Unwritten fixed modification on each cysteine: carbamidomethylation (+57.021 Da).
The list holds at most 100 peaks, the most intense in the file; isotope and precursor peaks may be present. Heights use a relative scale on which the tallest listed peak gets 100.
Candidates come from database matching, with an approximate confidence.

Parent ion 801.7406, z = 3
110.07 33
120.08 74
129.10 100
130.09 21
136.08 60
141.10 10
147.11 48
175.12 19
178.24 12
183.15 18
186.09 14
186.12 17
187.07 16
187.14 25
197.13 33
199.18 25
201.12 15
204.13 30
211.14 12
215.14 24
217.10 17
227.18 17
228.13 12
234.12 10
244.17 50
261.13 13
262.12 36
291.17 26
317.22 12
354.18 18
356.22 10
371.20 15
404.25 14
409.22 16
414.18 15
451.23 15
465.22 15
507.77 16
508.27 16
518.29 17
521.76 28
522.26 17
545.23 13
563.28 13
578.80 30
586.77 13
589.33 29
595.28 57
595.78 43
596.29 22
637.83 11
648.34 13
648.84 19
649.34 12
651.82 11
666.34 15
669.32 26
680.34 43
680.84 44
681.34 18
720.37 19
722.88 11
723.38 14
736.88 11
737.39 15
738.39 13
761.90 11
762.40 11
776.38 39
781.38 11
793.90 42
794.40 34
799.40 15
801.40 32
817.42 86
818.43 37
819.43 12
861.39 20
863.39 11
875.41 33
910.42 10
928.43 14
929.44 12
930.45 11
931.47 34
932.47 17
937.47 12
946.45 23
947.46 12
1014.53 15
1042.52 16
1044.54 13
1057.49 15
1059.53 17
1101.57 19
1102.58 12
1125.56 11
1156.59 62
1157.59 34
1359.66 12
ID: FNNHRPYLM(ox)LGINPMANLSGK
Certainty: 0.99
Mods: oxidation on M9
Formula: C106H167N31O29S2
Matched intensity: 59%
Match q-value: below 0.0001
What each peak is: 147.11 = y1, 204.13 = y2, 291.17 = y3, 404.25 = y4, 518.29 = y5, 589.33 = y6, 720.37 = y7, 817.42 = y8, 409.22 = y8++, 931.47 = y9, 1044.54 = y10, 1101.57 = y11, 1014.53 = y18++, 262.12 = b2, 669.32 = b5, 465.22 = b7++, 1042.52 = b8, 521.76 = b8++, 595.28 = b9++, 651.82 = b10++, 1359.66 = b11, 680.34 = b11++, 736.88 = b12++, 793.90 = b13++, 129.10 = y1-H2O, 130.09 = y1-NH3, 186.12 = y2-H2O, 1125.56 = b9-CH4SO, 586.77 = b9-NH3++, 234.12 = a2, 186.09 = int. AN, 201.12 = int. LS, 228.13 = int. IN, 261.13 = int. PY, 414.18 = int. NPMA, 110.07 = imm. H, 120.08 = imm. F, 136.08 = imm. Y, 522.26 = b8++ 13C, 595.78 = b9++ 13C, 596.29 = b9++ 13C2, 680.84 = b11++ 13C, 681.34 = b11++ 13C2, 737.39 = b12++ 13C, 794.40 = b13++ 13C, 818.43 = y8 13C, 819.43 = y8 13C2, 932.47 = y9 13C, 1102.58 = y11 13C

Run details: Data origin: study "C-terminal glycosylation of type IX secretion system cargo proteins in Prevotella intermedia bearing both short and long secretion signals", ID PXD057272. Derived from Prevotella intermedia ATCC 25611 = DSM 20706. Sample details: strain: ATCC 25611; medium: brain-heart infusion and tryptic soy broth with hemin, vitamin K and cysteine; time: 24 h growth. The peptides come from proteins digested with trypsin. Instrument for these spectra: Orbitrap Fusion Lumos.